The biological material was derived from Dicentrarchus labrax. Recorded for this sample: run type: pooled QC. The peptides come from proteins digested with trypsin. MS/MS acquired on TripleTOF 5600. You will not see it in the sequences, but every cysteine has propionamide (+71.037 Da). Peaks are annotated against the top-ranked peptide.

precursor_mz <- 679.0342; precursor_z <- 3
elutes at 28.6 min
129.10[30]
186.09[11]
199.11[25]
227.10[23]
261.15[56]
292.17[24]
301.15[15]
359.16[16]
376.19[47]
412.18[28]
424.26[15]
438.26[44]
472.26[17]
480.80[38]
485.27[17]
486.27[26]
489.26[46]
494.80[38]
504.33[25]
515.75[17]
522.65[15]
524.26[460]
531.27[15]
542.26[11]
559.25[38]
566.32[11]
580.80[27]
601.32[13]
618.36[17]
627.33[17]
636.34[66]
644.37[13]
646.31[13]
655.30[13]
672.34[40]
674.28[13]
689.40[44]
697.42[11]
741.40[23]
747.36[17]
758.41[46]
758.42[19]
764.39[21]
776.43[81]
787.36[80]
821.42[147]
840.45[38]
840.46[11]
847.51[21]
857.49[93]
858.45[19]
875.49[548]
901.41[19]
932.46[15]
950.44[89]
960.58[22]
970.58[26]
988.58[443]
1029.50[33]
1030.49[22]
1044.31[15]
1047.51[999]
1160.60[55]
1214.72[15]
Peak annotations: 261.15 -> y2, 376.19 -> y3, 489.26 -> y4, 636.34 -> y5, 764.39 -> y6, 821.42 -> y7, 950.44 -> y8, 1047.51 -> y9, 524.26 -> y9^2, 1160.60 -> y10, 580.80 -> y10^2, 292.17 -> b2, 504.33 -> b4, 618.36 -> b5, 689.40 -> b6, 776.43 -> b7, 875.49 -> b8, 438.26 -> b8^2, 988.58 -> b9, 494.80 -> b9^2, 129.10 -> y1-H2O, 359.16 -> y3-NH3, 747.36 -> y6-NH3, 932.46 -> y8-H2O, 1029.50 -> y9-H2O, 1030.49 -> y9-NH3, 515.75 -> y9-NH3^2, 601.32 -> b5-NH3, 758.42 -> b7-H2O, 857.49 -> b8-H2O, 970.58 -> b9-H2O, 486.27 -> b9-NH3^2, 412.18 -> int. PEGQ, 559.25 -> int. PEGQF
ID: YKVLNASVIPEGQFIDNK
Confidence in the match: confident
Competing matches: none
Monoisotopic mass: 2034.0786 Da | Precursor mass error: +1.1 ppm | Share of listed intensity explained: 85% | Observed mass: 2034.081 Da | Order not fixed by the main ion series: Y1-K2, V3-L4, N17-K18